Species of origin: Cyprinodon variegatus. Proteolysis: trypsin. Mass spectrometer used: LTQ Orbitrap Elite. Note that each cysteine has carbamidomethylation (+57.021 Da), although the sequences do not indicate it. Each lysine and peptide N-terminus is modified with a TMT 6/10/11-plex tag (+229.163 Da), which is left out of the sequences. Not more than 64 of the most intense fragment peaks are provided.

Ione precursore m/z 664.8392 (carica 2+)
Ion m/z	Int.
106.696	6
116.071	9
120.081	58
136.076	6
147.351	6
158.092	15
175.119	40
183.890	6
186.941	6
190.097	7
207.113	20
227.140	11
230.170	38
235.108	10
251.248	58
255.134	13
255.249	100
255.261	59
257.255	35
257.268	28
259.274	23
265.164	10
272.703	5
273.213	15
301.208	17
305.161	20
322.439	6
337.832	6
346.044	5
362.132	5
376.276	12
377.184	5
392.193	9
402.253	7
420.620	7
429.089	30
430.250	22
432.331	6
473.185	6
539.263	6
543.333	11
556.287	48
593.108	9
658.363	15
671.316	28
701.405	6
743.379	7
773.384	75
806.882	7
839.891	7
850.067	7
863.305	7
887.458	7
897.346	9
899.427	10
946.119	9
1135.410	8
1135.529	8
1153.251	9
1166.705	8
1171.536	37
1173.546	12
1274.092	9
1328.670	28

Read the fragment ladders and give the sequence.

In neutral form, the 2+ precursor at m/z 664.8392 has a mass of 1327.664 Da.

y series, C-terminal residue first, counted from water plus a proton (19.018):
y1 175.119: +156.101 = R
y(n) 556.287: +381.168 = an unread stretch
y(n) 671.316: +115.029 = D
y(n) 899.427: +228.111 = possibly D + L/I, or E + V, or M + P (order not shown)
From the end of the y ladder to the whole peptide (MH+): 429.24 = possibly A + E, after taking off the terminal +229.16 (order not shown)

b series read N-terminus first; origin at a proton (1.007):
b1 301.208: +300.201 = A with the terminal +229.16
b2 430.250: +129.042 = E
b3 543.333: +113.083 = L/I
b4 658.363: +115.030 = D
b5 773.384: +115.021 = D

What the steps support is AELDD<381.168>R; they leave the rest open. L = Leu or Ile.

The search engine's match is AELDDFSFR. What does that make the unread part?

FSF accounts for the 381.168 gap (calc. 381.169).
Its calculated mass is 1327.661 Da, and the precursor gives 1327.664.

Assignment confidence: secure
Peak identities: 120.08 = imm(F), 158.09 = y1-NH3, 175.12 = y1, 230.17 = intact tag, 273.21 = a1, 301.21 = b1, 305.16 = y2-NH3, 392.19 = y3-NH3, 402.25 = a2, 430.25 = b2, 473.19 = internal ELDD, 539.26 = y4-NH3, 543.33 = b3, 556.29 = y4, 658.36 = b4, 671.32 = y5, 773.38 = b5, 899.43 = y7, 1328.67 = p